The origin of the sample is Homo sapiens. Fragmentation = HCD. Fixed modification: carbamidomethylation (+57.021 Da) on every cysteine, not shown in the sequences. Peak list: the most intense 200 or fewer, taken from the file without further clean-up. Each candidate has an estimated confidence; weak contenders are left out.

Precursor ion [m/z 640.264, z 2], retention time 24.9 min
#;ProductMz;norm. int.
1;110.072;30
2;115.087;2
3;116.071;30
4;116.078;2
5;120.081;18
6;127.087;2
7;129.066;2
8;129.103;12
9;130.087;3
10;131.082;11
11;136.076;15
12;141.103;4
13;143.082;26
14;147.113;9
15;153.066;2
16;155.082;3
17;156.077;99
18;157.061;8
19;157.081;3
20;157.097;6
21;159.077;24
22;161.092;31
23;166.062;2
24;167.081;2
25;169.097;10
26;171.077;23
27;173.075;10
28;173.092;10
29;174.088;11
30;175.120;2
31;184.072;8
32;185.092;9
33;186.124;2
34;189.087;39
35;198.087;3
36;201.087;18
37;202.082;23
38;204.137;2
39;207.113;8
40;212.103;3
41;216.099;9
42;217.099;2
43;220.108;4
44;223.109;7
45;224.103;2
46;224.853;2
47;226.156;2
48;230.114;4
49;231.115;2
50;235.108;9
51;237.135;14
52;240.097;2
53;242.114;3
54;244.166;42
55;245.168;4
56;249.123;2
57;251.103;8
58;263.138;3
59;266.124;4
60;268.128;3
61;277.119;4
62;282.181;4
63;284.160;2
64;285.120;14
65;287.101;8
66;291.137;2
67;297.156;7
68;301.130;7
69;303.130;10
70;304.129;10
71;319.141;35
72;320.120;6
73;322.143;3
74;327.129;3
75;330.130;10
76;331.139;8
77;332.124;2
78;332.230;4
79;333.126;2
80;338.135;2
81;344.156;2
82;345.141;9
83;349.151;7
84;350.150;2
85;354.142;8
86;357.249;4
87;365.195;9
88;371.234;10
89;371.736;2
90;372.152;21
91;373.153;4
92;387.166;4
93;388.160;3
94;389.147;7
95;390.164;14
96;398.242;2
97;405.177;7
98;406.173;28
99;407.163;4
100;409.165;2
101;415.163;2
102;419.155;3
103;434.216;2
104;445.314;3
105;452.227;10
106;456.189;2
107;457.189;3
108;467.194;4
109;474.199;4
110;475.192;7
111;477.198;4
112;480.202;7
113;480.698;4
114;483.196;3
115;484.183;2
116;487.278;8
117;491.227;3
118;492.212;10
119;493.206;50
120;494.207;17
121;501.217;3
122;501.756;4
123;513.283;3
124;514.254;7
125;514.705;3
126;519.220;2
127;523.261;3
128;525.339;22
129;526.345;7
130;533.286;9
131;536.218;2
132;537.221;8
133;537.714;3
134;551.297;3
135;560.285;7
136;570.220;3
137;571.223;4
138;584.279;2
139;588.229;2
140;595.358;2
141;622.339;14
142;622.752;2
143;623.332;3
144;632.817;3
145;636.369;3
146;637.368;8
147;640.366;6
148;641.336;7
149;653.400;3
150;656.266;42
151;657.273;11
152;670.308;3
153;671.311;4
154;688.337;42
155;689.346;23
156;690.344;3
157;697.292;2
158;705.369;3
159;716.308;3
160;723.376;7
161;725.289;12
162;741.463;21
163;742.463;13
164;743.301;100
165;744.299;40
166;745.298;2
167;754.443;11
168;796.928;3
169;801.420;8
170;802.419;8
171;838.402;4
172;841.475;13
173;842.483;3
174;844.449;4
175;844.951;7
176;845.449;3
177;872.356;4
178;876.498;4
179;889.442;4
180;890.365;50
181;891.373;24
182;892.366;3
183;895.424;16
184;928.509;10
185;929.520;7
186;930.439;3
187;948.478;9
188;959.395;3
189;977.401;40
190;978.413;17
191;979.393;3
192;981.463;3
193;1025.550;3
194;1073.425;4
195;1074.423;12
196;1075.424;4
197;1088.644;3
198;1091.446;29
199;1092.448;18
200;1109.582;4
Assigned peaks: imm. H 110.072 | imm. F 120.081 | imm. Y 136.076 | y1 156.077 | y1 M+1 157.081 | a2 161.092 | b2-H2O 171.077 | NS-CO internal 174.088 | NS-H2O internal 184.072 | b2 189.087 | TN-H2O internal 198.087 | NS internal 202.082 | SF-CO internal 207.113 | TN internal 216.099 | SF-H2O internal 217.099 | SY-CO internal 223.109 | SF internal 235.108 | SY internal 251.103 | b3-H2O 285.120 | y2-H2O 301.130 | b3 303.130 | y2 319.141 | NSF-H2O internal 331.139 | SYS internal 338.135 | NSF internal 349.151 | y6^2 372.152 | y3-H2O 388.160 | b4 390.164 | y3 406.173 | y4-H2O 475.192 | y8-H2O^2 480.202 | y4 493.206 | y4 M+1 494.207 | b5-H2O 519.220 | y9-NH3^2 537.714 | y5 656.266 | y5 M+1 657.273 | y6-H2O 725.289 | y6 743.301 | y6 M+1 744.299 | y6 M+2 745.298 | y7-H2O 872.356 | y7 890.365 | y7 M+1 891.373 | y8-H2O 959.395 | y8 977.401 | y8 M+1 978.413 | y9-H2O 1073.425 | y9-NH3 1074.423 | y9-NH3 M+1 1075.424 | y9 1091.446 | y9 M+1 1092.448
Suggested sequence: STNSFSYSSYH
Chance of being right: 0.99
Calculated mass: 1278.5153 Da | Explained intensity: 52% | Protein's organism: Homo sapiens | Precursor neutral mass: 1278.513 Da | Residues whose order the peaks leave open: S1-T2
Probable second peptide in the scan: VHQSVATDGPSSTQPALPK, 3+, precursor 640.67. Ions: y1 147.113 | b2 237.135 | y2 244.166 | y3 357.249 | b3 365.195 | b4 452.227 | y5 525.339 | b5 551.297 | y6 653.400 | b7 723.376 | y7 754.443 | b8 838.402 | y8 841.475 | b9 895.424 | y9 928.509